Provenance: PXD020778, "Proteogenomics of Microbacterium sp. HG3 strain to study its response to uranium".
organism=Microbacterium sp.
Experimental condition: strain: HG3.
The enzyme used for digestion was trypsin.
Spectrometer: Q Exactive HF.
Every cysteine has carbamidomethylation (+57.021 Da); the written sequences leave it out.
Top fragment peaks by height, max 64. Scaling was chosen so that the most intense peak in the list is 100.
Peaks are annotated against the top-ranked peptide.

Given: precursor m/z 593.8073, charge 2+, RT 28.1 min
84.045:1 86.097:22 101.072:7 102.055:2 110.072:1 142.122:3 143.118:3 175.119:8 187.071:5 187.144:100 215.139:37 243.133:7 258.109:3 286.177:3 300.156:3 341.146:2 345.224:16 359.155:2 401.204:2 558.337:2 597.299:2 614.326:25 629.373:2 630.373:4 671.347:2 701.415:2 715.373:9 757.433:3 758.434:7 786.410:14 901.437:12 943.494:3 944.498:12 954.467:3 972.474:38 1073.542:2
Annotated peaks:
- 86.097: immonium L/I
- 175.119: y1
- 187.071: internal AD
- 187.144: a2
- 215.139: b2
- 258.109: internal ADA
- 286.177: b3
- 345.224: y3
- 359.155: internal ADAT
- 401.204: b4
- 597.299: y6-NH3
- 614.326: y6
- 715.373: y7
- 786.410: y8
- 901.437: y9
- 954.467: y10-H2O
- 972.474: y10
Plausible peptides:
* TIADATPGDGIR (secure)
Mods: none | Mass error: +0.9 ppm | Bonds covered: 7 of 11 | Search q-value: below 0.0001 | Observed mass: 1185.600 Da
Apparently also in the isolation window: LEGEGAAAQALR (2+), giving b2 243.133, b3 300.156, y5 558.337, y6 629.373, y8 757.433, y10 943.494